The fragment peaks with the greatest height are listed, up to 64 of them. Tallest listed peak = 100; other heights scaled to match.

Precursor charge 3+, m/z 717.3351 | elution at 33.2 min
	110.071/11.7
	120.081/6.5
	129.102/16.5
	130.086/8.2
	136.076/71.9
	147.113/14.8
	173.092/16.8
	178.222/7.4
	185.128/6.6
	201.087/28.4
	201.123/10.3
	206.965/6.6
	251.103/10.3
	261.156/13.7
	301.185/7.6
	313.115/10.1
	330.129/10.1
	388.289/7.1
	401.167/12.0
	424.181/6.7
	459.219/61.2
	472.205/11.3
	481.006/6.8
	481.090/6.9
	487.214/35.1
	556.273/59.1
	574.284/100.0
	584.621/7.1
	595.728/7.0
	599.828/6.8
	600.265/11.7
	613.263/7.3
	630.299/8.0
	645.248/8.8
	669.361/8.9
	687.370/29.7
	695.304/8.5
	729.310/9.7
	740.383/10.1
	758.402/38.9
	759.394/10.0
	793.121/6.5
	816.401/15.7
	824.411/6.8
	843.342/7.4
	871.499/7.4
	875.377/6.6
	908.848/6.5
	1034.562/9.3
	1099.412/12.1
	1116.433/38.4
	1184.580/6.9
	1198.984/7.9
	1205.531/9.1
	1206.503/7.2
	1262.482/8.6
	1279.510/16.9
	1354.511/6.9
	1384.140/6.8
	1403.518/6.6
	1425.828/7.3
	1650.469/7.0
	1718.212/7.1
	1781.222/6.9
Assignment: AEEAAQENASDYLAIPSENK
Chance of being right: 99%
Modified residues: none
Calculated monoisotopic mass: 2148.9811 Da
Fragment annotation: 129.102 is y1-H2O | 130.086 is y1-NH3 | 136.076 is imm. Y | 147.113 is y1 | 173.092 is a2 | 185.128 is internal-LA | 201.087 is b2 | 261.156 is y2 | 330.129 is b3 | 401.167 is b4 | 459.219 is y4-H2O | 472.205 is b5 | 556.273 is y5-H2O | 574.284 is y5 | 600.265 is b6 | 669.361 is y6-H2O | 687.370 is y6 | 729.310 is b7 | 740.383 is y7-H2O | 758.402 is y7 | 843.342 is b8 | 871.499 is y8 | 1034.562 is y9 | 1099.412 is b11-NH3 | 1116.433 is b11 | 1262.482 is b12-NH3 | 1279.510 is b12

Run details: Conditions of this sample: run type: standard. Frag. method: HCD. Source: synthetic peptides.